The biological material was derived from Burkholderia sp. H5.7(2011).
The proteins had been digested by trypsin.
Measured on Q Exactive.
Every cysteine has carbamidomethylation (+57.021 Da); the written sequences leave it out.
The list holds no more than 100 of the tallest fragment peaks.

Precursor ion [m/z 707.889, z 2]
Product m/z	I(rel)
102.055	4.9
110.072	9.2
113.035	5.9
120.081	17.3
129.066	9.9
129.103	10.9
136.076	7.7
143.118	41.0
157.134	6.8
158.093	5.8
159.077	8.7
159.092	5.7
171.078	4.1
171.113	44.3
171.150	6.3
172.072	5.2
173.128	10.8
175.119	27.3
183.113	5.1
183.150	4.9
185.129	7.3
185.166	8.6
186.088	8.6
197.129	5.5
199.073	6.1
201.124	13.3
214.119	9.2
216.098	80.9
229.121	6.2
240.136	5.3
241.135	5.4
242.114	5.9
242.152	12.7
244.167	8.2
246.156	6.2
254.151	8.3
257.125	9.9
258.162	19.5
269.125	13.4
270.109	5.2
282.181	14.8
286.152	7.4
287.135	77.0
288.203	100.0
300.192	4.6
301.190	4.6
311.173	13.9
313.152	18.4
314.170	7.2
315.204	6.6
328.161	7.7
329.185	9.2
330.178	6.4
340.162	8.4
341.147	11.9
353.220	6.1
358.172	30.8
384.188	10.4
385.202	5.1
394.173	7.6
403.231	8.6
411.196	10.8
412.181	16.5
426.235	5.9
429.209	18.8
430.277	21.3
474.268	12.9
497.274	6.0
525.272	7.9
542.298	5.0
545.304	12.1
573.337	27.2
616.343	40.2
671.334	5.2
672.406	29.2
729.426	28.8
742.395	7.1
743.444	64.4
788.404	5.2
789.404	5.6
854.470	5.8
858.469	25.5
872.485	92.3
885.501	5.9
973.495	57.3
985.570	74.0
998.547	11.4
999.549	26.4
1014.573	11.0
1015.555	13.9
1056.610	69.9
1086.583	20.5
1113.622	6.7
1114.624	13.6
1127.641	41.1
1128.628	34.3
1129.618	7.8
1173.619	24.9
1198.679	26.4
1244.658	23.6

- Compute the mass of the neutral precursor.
  With 1.00728 as the proton mass, (m/z − 1.00728) × 2 = 1413.763 Da.

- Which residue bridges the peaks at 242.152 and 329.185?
  The two peaks differ by 87.033; this matches serine (S), residue mass 87.032.

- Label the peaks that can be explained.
  175.119  y1 +R
246.156  y2 +A
430.277  y4 +AI
545.304  y5 +D
616.343  y6 +A
729.426  y7 +I
858.469  y8 +E
973.495  y9 +D
1086.583  y10 +L
1173.619  y11 +S
1244.658  y12 +A
171.113  b2 +AV
242.152  b3 +A
329.185  b4 +S
158.093  y1-NH3
311.173  b4-H2O
143.118  a2
301.190  a4
314.170  int. EIA
102.055  Imm-E

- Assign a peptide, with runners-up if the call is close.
  AVASLDEIADAIAR [90%]
Probably mixed in: ANTAALEAVVADLR (2+, m/z 707.39): b2 186.088, b3 287.135, y2 288.203, b4 358.172, y3 403.231, b5 429.209, y4 474.268, b6 542.298, y5 573.337, b7 671.334, y6 672.406, y7 743.444, y8 872.485, y9 985.570, y10 1056.610, y11 1127.641